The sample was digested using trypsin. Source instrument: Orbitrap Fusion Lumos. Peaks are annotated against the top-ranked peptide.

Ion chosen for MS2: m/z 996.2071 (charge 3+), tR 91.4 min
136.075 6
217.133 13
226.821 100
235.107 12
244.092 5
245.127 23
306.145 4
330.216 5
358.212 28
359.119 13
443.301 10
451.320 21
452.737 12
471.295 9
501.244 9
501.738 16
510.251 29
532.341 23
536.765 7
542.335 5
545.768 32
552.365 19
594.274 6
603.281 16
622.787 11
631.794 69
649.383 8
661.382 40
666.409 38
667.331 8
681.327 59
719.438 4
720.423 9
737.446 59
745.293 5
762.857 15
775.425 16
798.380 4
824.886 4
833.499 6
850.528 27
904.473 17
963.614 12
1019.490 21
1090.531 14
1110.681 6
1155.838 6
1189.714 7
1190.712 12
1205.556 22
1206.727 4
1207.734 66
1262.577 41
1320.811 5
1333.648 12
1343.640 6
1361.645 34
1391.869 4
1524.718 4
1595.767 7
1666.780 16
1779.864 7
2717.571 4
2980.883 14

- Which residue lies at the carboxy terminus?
  K, that is, lysine.

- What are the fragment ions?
  451.32 = y(1) +K[+304.2071], 552.37 = y(2) +T, 666.41 = y(3) +N, 737.45 = y(4) +A, 850.53 = y(5) +I, 963.61 = y(6) +L, 1110.68 = y(7) +F, 1207.73 = y(8) +P, 1320.81 = y(9) +L, 532.34 = b(3) +[+304.2071]-GGL, 661.38 = b(4) +E, 775.43 = b(5) +N, 904.47 = b(6) +E, 1019.49 = b(7) +D, 1090.53 = b(8) +A, 1205.56 = b(9) +D, 1262.58 = b(10) +G, 1361.65 = b(11) +V, 1524.72 = b(12) +Y, 1666.78 = b(14) +AA, 1779.86 = b(15) +L, 649.38 = y(3)-NH3, 719.44 = y(4)-H2O, 720.42 = y(4)-NH3, 833.50 = y(5)-NH3, 1189.71 = y(8)-H2O, 1190.71 = y(8)-NH3, 1343.64 = b(11)-H2O, 1333.65 = a(11), 217.13 = internal PF-CO, 235.11 = internal YA, 244.09 = internal EN, 245.13 = internal PF, 306.15 = internal YAA, 358.21 = internal LPF, 359.12 = internal NED, 471.30 = internal LPFL, 542.34 = internal PFLIA, 136.08 = immonium Y

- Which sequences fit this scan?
  [+304.2071]-GGLENEDADGVYAALPFLIANTK[+304.2071] (99%)